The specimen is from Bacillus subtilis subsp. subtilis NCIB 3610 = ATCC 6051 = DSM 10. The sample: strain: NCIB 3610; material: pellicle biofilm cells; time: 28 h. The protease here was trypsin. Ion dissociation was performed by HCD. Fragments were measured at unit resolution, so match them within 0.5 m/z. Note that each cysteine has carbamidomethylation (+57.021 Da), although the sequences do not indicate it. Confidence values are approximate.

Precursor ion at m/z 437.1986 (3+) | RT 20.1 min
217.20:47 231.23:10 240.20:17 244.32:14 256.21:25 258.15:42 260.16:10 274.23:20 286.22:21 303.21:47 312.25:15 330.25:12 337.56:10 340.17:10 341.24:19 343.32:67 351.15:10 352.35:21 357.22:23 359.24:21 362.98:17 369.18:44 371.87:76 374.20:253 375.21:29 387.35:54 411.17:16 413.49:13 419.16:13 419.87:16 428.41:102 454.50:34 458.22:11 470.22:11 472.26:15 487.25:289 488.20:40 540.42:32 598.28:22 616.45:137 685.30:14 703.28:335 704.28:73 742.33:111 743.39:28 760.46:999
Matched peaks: 454.50 y_7^2 | 540.42 y_9^2 | 258.15 y_2-NH3
Assignment: DDGDSFHNFKK (prob. 90%)
Molecular formula: C57H80N16O20
Error: +0.4 ppm
Backbone bonds with an ion: 2 of 10
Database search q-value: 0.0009
Protein match: Lipoate-protein ligase LplJ (lplJ, O07608)
Species: Bacillus subtilis
Residues whose order the peaks leave open: G3-D4, S5-K11